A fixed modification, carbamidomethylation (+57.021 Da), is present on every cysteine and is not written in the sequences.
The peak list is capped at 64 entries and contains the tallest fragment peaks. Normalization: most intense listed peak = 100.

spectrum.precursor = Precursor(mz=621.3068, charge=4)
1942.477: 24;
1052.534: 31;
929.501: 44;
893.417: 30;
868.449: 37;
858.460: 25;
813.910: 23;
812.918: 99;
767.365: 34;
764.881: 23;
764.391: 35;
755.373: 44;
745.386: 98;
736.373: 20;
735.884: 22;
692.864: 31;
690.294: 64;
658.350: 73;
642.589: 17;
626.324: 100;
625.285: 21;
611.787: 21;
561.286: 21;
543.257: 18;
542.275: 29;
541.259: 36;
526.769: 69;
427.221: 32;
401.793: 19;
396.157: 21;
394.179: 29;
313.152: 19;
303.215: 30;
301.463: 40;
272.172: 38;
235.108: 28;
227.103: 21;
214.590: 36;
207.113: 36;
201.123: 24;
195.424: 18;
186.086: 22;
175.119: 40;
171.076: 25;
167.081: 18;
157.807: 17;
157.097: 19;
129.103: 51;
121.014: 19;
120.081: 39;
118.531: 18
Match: TDKTDEPAPGPSSAQAALSPEEKR
Probability correct: 0.90
Mods: none; Formula: C103H168N30O41; Calculated mass: 2481.1983 Da; Cleavages seen: 11 of 23; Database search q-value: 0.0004; Precursor neutral mass: 2481.198 Da
Identified fragments: [(175.119, "y1"), (303.215, "y2"), (394.179, "b7²⁺"), (427.221, "int(LSPE)"), (542.275, "y16³⁺"), (658.350, "y5"), (690.294, "b6"), (735.884, "y14²⁺"), (745.386, "y6"), (755.373, "y15-H2O²⁺"), (764.391, "y15²⁺"), (812.918, "y16²⁺"), (858.460, "y7"), (929.501, "y8")]

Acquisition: The specimen is from Sus scrofa domesticus. Digestion protease: trypsin. Instrument and fragmentation method: Q Exactive HF, HCD.